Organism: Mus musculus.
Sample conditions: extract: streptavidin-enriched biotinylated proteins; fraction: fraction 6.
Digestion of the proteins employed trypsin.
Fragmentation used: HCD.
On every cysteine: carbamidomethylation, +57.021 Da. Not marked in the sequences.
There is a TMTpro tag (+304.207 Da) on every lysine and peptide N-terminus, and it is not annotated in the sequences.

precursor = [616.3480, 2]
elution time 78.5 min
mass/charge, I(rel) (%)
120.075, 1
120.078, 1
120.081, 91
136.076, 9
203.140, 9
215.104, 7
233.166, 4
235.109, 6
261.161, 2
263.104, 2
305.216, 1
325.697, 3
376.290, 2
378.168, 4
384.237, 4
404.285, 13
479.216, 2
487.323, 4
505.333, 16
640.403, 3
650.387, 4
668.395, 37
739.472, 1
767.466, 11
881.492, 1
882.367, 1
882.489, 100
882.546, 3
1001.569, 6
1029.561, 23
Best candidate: VTYVDFLA (secure)
Mods: only the fixed ones
Formula: C53[13C]7H91N9[15N]2O16
Mass error: -0.5 ppm
Matched intensity: 96%
Measured neutral mass: 1230.681 Da
Order taken from the database: L7-A8
Peak assignments: y2 203.140 | b1 404.285 | b2 505.333 | b3 668.395 | b4 767.466 | b5 882.489 | b6 1029.561 | b2-H2O 487.323 | b3-H2O 650.387 | a1 376.290 | a3 640.403 | a4 739.472 | a6 1001.569 | internal VD 215.104 | internal FL-CO 233.166 | internal DF-CO 235.109 | internal FL 261.161 | internal DF 263.104 | internal YVD 378.168 | internal TYVD 479.216 | imm. F 120.081 | imm. Y 136.076 | whole tag 305.216